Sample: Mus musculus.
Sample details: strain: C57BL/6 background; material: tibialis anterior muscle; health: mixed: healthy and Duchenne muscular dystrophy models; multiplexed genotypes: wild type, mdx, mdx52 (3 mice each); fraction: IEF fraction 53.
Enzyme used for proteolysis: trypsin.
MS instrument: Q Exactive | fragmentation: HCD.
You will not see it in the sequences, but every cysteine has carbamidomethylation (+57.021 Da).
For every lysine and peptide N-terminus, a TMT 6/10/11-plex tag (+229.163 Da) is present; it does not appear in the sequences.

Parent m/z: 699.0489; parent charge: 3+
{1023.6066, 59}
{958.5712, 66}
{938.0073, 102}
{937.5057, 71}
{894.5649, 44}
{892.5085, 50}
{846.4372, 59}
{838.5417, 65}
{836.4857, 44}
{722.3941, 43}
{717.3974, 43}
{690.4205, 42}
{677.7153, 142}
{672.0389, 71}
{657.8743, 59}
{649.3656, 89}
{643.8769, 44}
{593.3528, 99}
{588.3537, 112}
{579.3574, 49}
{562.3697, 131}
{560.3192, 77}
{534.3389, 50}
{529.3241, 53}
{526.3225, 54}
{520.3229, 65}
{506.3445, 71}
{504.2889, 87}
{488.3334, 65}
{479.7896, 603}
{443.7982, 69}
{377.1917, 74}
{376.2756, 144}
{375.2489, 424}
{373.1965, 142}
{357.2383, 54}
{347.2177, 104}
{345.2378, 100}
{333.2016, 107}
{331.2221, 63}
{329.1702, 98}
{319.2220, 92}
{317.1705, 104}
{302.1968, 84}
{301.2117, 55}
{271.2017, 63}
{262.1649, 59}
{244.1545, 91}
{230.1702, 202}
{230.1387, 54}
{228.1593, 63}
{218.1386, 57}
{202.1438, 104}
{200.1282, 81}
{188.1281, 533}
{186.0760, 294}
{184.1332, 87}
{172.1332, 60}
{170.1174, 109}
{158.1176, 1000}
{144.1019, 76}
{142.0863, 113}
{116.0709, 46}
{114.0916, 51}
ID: KQQDVQEEM(+15.99)EK [almost certain, 99%]
Modifications: oxidation on M9
Monoisotopic mass: 2094.1236 Da
Precursor error: +0.6 ppm
Intensity explained: 25%
Species: Mus musculus
Order not shown by the fragments: K1-D4, M9-E10
Assignments:
230.17  whole tag
244.15  y2-H2O^2
376.28  y1
479.79  b4^2
520.32  b5-H2O^2
529.32  b5^2
588.35  y3-CH4SO
593.35  b6^2
649.37  b7-NH3^2
657.87  b7^2
677.72  prec-CH4SO^3
717.40  y4-CH4SO
722.39  b8^2
846.44  y5-CH4SO
958.57  b4